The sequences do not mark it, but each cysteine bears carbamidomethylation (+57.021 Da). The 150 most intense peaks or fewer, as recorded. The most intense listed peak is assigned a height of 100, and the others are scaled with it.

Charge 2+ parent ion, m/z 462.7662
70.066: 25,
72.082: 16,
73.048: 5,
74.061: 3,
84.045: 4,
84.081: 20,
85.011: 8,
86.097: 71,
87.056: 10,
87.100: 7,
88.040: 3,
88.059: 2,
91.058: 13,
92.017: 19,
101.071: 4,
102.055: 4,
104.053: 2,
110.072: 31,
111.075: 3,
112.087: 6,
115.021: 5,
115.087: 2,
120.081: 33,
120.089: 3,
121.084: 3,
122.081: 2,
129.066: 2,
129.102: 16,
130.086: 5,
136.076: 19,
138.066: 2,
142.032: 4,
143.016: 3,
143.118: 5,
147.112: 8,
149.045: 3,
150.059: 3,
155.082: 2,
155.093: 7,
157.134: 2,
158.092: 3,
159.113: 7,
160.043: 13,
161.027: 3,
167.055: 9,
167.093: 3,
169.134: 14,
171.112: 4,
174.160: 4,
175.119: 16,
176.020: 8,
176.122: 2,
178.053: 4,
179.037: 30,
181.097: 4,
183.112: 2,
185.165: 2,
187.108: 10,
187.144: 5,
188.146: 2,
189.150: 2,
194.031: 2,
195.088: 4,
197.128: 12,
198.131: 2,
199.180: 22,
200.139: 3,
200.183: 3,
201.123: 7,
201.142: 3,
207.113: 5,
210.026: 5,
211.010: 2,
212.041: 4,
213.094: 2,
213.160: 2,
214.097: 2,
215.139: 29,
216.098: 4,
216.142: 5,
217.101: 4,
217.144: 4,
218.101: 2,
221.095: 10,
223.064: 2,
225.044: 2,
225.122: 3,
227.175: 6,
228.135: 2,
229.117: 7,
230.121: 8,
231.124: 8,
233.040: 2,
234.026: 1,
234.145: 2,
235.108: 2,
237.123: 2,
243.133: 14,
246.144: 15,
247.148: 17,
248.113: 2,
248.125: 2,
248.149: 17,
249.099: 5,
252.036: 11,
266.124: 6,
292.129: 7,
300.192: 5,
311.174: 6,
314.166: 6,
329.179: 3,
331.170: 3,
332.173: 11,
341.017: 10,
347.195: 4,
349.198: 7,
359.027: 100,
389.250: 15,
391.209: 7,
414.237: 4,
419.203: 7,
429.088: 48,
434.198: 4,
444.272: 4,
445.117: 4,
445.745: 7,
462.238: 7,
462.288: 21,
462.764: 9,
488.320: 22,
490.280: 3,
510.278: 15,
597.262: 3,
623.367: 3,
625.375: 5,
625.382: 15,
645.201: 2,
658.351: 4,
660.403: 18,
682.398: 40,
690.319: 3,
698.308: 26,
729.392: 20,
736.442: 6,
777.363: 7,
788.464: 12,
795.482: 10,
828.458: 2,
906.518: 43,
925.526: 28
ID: ELGHVTLR
Est. probability: 0.99
Molecular formula: C40H69N13O12 | Mass error: -1.1 ppm | Matched intensity: 24% | Backbone bonds with an ion: 6 of 7 | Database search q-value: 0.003 | Neutral mass: 923.518 Da | Order taken from the database: T6-L7
Labelled peaks: V immonium (72.082), T immonium (74.061), E-H2O immonium (84.045), L/I immonium (86.097), L/I immonium M+1 (87.100), a1+ (102.055), H immonium (110.072), H immonium M+1 (111.075), R-NH3 immonium (112.087), y1-NH3+ (158.092), y1+ (175.119), y1+ M+1 (176.122), a2+ (215.139), a2+ M+1 (216.142), b2-H2O+ (225.122), b2+ (243.133), y3+ (389.250), b4-H2O+ (419.203), precursor++ (462.764), y4+ (488.320), y5+ (625.375), y6+ (682.398), y7+ (795.482)

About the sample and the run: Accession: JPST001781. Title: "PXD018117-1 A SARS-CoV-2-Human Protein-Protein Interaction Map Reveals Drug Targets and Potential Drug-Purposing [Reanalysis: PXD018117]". Proteolysis: trypsin. For these measurements the instrument was Q Exactive Plus.